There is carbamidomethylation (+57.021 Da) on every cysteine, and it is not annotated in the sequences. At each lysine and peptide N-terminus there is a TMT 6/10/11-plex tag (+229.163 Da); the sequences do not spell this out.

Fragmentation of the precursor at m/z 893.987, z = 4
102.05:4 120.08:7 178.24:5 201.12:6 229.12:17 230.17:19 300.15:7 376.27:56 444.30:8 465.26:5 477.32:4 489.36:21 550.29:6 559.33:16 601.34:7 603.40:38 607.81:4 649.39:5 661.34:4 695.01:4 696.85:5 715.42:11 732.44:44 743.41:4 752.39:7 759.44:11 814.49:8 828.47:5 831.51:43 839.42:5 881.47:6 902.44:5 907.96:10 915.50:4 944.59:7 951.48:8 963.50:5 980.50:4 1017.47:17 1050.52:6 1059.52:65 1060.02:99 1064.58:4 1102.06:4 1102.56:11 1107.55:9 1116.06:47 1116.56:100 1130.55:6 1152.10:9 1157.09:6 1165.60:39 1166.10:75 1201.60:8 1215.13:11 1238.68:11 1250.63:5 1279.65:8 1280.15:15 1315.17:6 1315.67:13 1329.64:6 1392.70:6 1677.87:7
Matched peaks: 376.27 -> y(1) +K, 489.36 -> y(2) +L, 603.40 -> y(3) +N, 732.44 -> y(4) +E, 831.51 -> y(5) +V, 944.59 -> y(6) +I, 444.30 -> b(2) +TL, 559.33 -> b(3) +N(deam), 759.44 -> b(5) +SI, 1250.63 -> b(10), 1392.70 -> b(12) +AA, 1677.87 -> b(15) +SVV, 907.96 -> b(16)++ +H, 951.48 -> b(17)++ +S, 1059.52 -> b(19)++ +TD, 1116.06 -> b(20)++ +L, 1165.60 -> b(21)++ +V, 1215.13 -> b(22)++ +V, 1279.65 -> b(23)++ +E, 1315.17 -> b(24)++ +A, 715.42 -> y(4)-NH3, 814.49 -> y(5)-NH3, 828.47 -> b(6)-H2O, 1050.52 -> b(19)-H2O++, 1107.55 -> b(20)-NH3++, 1157.09 -> b(21)-NH3++, 201.12 -> int SI, 229.12 -> int LN(deam), 300.15 -> int VEA, 102.05 -> Imm-E, 230.17 -> whole tag, 1060.02 -> b(19)++ 13C, 1116.56 -> b(20)++ 13C, 1166.10 -> b(21)++ 13C, 1280.15 -> b(23)++ 13C, 1315.67 -> b(24)++ 13C
Candidate: TLN(deam)SISTSTDAASVVHSTDLVVEAIVENLK (confidence 98%)
Calculated monoisotopic mass: 3571.9238 Da
Share of listed intensity explained: 83%
Bonds covered: 19 of 29
From protein: 3-hydroxyacyl-CoA dehydrogenase (HADH, A0ABI7YAW0)
Protein positions: 102-131
Observed mass: 3571.919 Da

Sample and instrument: The sample derives from Felis catus. Sample details: material: kidney cortex. The peptides result from digestion with trypsin. Acquisition instrument: Orbitrap Fusion Lumos.